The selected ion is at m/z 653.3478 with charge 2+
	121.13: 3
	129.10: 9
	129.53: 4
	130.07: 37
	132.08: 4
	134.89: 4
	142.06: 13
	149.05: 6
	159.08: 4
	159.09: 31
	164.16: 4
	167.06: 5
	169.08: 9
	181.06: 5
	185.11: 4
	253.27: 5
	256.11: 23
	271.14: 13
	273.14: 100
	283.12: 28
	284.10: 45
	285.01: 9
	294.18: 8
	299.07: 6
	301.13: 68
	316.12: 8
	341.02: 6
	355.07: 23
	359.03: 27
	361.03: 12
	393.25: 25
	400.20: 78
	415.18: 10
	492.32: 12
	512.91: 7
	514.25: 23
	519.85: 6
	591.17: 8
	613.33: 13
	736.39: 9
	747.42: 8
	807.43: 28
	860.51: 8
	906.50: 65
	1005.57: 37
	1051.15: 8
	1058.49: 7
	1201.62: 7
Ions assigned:
| m/z | ion |
|---|---|
| 129.10 | y1-18 |
| 159.09 | Imm-W |
| 273.14 | a2 |
| 283.12 | b2-18 |
| 284.10 | b2-17 |
| 294.18 | y2 |
| 301.13 | b2 |
| 316.12 | int AED |
| 393.25 | y3 |
| 400.20 | b3 |
| 492.32 | y4 |
| 736.39 | y6 |
| 807.43 | y7 |
| 906.50 | y8 |
| 1005.57 | y9 |
ID: NWVVAEDVVFK - very high, 99%
Chemical formula: C62H92N14O17 | Precursor mass error: +3.5 ppm | Matched intensity: 63% | Protein: Amine oxidase [copper-containing] 2 (AOC2, O75106)

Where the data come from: Taxon: Homo sapiens. Cleavage enzyme: trypsin. Fragmentation was carried out by HCD.